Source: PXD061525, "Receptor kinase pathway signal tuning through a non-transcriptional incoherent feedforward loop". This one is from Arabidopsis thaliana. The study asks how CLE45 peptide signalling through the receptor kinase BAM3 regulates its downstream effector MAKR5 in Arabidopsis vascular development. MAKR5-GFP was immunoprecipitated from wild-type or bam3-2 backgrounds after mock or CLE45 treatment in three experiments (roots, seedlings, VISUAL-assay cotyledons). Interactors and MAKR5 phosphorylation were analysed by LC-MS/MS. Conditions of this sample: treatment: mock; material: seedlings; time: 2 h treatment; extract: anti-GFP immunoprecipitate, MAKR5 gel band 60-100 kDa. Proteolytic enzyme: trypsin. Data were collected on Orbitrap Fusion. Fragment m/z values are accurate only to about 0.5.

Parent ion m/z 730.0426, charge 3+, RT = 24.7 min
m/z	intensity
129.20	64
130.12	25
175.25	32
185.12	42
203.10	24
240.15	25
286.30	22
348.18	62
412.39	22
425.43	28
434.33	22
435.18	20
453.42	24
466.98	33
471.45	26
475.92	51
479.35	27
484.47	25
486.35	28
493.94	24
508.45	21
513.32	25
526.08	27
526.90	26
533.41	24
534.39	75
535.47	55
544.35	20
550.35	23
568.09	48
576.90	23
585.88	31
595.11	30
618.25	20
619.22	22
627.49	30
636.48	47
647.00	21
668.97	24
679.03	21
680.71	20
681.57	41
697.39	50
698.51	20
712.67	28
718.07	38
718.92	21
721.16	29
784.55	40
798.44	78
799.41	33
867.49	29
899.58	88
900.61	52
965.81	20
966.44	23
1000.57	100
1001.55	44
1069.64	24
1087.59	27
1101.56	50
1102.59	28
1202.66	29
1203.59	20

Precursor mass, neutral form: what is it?
The expression (m/z − 1.00728) × 3 evaluates to 2187.106 Da.

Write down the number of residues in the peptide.
Number of residues: 19.

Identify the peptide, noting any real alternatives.
1. EKQRLETTTTTTTYSVSNK | very strong, 98%

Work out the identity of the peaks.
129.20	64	y1-H2O
130.12	25	?
175.25	32	?
185.12	42	?
203.10	24	?
240.15	25	b2-H2O
286.30	22	?
348.18	62	y3
412.39	22	?
425.43	28	?
434.33	22	?
435.18	20	?
453.42	24	?
466.98	33	?
471.45	26	?
475.92	51	?
479.35	27	?
484.47	25	?
486.35	28	?
493.94	24	b8^2+
508.45	21	?
513.32	25	?
526.08	27	?
526.90	26	?
533.41	24	?
534.39	75	y5
535.47	55	?
544.35	20	b9^2+
550.35	23	?
568.09	48	?
576.90	23	?
585.88	31	b10-H2O^2+
595.11	30	b10^2+
618.25	20	?
619.22	22	?
627.49	30	?
636.48	47	b11-H2O^2+
647.00	21	?
668.97	24	?
679.03	21	?
680.71	20	?
681.57	41	b18^3+
697.39	50	y6
698.51	20	y6 isotope
712.67	28	?
718.07	38	?
718.92	21	?
721.16	29	?
784.55	40	b6
798.44	78	y7
799.41	33	y7 isotope
867.49	29	b7-H2O
899.58	88	y8
900.61	52	y8 isotope
965.81	20	?
966.44	23	y17^2+
1000.57	100	y9
1001.55	44	y9 isotope
1069.64	24	b9-H2O
1087.59	27	b9
1101.56	50	y10
1102.59	28	y10 isotope
1202.66	29	y11
1203.59	20	y11 isotope